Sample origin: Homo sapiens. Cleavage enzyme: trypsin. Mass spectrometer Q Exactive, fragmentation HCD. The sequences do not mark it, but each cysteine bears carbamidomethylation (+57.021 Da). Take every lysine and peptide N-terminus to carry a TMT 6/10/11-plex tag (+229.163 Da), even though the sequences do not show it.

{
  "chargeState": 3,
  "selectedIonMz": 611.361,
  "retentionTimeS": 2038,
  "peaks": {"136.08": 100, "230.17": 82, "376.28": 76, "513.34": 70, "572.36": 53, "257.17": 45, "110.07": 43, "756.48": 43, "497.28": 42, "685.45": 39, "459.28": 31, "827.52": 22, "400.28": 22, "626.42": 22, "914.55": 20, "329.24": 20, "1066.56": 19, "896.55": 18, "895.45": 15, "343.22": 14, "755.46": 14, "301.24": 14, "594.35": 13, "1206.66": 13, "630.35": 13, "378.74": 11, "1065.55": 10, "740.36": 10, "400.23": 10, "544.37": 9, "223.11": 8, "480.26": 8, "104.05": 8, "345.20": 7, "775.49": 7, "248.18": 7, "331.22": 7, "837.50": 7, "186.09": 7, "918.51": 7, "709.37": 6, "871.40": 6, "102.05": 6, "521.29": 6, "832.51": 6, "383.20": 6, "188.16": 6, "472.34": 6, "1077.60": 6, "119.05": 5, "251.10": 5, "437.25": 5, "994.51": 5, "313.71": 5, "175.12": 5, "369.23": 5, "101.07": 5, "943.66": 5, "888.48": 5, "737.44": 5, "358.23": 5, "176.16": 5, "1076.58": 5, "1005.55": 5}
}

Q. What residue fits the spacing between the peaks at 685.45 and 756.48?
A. The spacing of 71.03 matches alanine (A), whose residue mass is 71.04.

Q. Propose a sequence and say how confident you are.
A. {"TQILAASYELHK": "99%"}

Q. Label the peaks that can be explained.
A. immonium Y at 136.08 | tag ion at 230.17 | y1 at 376.28 | y2 at 513.34 | b3 at 572.36 | y2^2 at 257.17 | immonium H at 110.07 | b5 at 756.48 | b4 at 685.45 | b2 at 459.28 | b6 at 827.52 | y3 at 626.42 | b7 at 914.55 | b7-H2O at 896.55 | y4 at 755.46 | b9 at 1206.66 | a3 at 544.37 | internal-SY-CO at 223.11 | b1 at 331.22 | y5 at 918.51 | immonium E at 102.05 | b8 at 1077.60 | internal-SY at 251.10 | y3^2 at 313.71 | y4-H2O^2 at 369.23 | immonium Q at 101.07 | y4-H2O at 737.44 | y7 at 1076.58 | y6 at 1005.55
Apparently also in the isolation window: VALVYGQMNEPPGAR (3+), giving y1 at 175.12 | y4 at 400.23 | b2 at 400.28 | y5 at 497.28 | y7 at 740.36 | b5 at 775.49